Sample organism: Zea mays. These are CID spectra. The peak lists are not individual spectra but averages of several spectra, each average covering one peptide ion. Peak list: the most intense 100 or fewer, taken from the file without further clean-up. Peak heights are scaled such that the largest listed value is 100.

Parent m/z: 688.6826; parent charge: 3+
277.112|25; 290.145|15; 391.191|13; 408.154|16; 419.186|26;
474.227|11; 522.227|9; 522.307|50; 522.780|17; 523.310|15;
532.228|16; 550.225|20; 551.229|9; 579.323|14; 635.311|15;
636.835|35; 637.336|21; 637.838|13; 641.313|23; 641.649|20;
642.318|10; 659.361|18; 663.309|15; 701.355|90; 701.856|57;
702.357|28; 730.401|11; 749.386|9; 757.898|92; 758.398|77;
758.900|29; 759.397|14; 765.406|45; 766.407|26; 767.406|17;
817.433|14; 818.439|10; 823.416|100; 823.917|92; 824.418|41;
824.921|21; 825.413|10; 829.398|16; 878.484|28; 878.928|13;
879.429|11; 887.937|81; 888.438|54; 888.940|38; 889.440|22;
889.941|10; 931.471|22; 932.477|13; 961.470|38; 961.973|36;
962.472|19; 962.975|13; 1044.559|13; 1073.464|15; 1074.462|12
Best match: AAFEMLEDILNSAHPLHR - firm, 99%
PTMs: none
Elemental formula: C91H142N26O27S
Order not fixed by the main ion series: P15-R18
What each peak is: 277.112 internal FE; 290.145 b3; 391.191 a4; 408.154 internal FEM; 419.186 b4; 522.227 a5; 522.307 y4; 522.780 y9^2; 523.310 y4 isotope; 550.225 b5; 551.229 b5 isotope; 579.323 y10^2; 635.311 a6; 636.835 y11^2; 637.336 y11^2 isotope; 637.838 y11^2 2nd isotope; 641.313 y16^3; 641.649 y16^3 isotope; 659.361 y5; 663.309 b6; 701.355 y12^2; 701.856 y12^2 isotope; 702.357 y12^2 2nd isotope; 730.401 y6; 749.386 y13-NH3^2; 757.898 y13^2; 758.398 y13^2 isotope; 758.900 y13^2 2nd isotope; 759.397 y13^2 3rd isotope; 817.433 y7; 818.439 y7 isotope; 823.416 y14^2; 823.917 y14^2 isotope; 824.418 y14^2 2nd isotope; 824.921 y14^2 3rd isotope; 878.928 y15-H2O^2; 879.429 y15-H2O^2 isotope; 887.937 y15^2; 888.438 y15^2 isotope; 888.940 y15^2 2nd isotope; 889.440 y15^2 3rd isotope; 931.471 y8; 932.477 y8 isotope; 961.470 y16^2; 961.973 y16^2 isotope; 962.472 y16^2 2nd isotope; 962.975 y16^2 3rd isotope; 1044.559 y9